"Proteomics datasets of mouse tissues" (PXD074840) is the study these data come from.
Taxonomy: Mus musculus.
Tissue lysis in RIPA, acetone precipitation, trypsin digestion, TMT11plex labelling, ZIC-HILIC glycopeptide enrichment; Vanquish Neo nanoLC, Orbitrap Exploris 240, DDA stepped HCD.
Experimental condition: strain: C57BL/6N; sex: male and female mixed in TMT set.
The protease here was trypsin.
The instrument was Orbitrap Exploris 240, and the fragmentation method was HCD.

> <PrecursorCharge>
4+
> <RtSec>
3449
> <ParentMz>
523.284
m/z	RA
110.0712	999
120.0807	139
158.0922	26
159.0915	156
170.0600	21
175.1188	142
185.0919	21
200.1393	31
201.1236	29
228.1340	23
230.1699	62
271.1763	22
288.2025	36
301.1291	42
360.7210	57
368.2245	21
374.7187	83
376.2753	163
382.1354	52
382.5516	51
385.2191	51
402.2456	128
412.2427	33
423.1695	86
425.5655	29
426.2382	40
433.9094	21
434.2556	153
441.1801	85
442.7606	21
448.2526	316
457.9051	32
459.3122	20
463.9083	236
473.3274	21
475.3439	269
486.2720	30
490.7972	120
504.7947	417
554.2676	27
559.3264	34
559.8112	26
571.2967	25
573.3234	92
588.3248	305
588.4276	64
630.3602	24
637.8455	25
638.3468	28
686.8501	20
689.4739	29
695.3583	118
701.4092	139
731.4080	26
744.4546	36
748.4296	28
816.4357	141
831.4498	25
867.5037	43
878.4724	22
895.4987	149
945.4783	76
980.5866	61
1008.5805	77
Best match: [TMT6plex]-RFNTFIHEDIWNIR
Chance of being right: 99%
Molecular formula: C94[13C]4H145N26[15N]O24; Share of listed intensity explained: 75%; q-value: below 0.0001; Order not fixed by the main ion series: R1-T4
Identified fragments:
- y1, 175.1188
- y2, 288.2025
- y3, 402.2456
- y4, 588.3248
- y5, 701.4092
- y6, 816.4357
- y7, 945.4783
- b4, 748.4296
- b4 2+, 374.7187
- b5, 895.4987
- b5 2+, 448.2526
- b6, 1008.5805
- b6 2+, 504.7947
- b7 2+, 573.3234
- b7 3+, 382.5516
- b8 2+, 637.8455
- b8 3+, 425.5655
- b9 2+, 695.3583
- b9 3+, 463.9083
- y1-NH3, 158.0922
- y2-NH3, 271.1763
- y3-NH3, 385.2191
- y4-NH3, 571.2967
- b3-NH3, 630.3602
- b4-NH3, 731.4080
- b5-NH3, 878.4724
- b9-NH3 2+, 686.8501
- a5, 867.5037
- a6, 980.5866
- int. NI-CO, 200.1393
- int. NI, 228.1340
- int. WN, 301.1291
- int. HED, 382.1354
- Imm-H, 110.0712
- Imm-F, 120.0807
- Imm-W, 159.0915
- cleaved tag, 230.1699
- b8 2+ iso1, 638.3468